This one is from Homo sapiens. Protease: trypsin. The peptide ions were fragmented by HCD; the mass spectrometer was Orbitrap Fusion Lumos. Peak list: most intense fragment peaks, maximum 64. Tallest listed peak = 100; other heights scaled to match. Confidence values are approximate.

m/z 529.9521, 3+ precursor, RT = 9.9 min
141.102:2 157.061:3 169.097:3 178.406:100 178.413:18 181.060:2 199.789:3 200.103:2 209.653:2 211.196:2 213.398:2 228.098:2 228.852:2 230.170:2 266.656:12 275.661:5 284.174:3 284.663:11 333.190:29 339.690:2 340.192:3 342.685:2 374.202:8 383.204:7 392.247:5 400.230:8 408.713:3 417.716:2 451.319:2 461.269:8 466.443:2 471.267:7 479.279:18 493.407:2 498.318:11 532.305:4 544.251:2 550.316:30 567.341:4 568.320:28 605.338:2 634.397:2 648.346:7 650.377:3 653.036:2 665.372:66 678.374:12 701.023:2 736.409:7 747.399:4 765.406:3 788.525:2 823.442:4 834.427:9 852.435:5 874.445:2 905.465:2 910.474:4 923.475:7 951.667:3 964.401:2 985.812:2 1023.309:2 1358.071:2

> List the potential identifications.
[TMTpro]-SSAQSSAPPAPGAR - 0.99

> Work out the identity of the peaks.
internal AP-CO 141.102, internal AP 169.097, internal AQ 200.103, y6(2+) 284.663, y7(2+) 333.190, y4-NH3 383.204, b1 392.247, y4 400.230, b2-H2O 461.269, y5 471.267, b2 479.279, b3-H2O 532.305, b3 550.316, y6 568.320, y7-NH3 648.346, a4 650.377, y7 665.372, b4 678.374, y8 736.409, b5-H2O 747.399, b5 765.406, y9 823.442, b6-H2O 834.427, b6 852.435, b7-H2O 905.465, y10 910.474, b7 923.475

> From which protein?
MAP6 domain-containing protein 1 (MAP6D1, Q9H9H5), residues 100 to 113.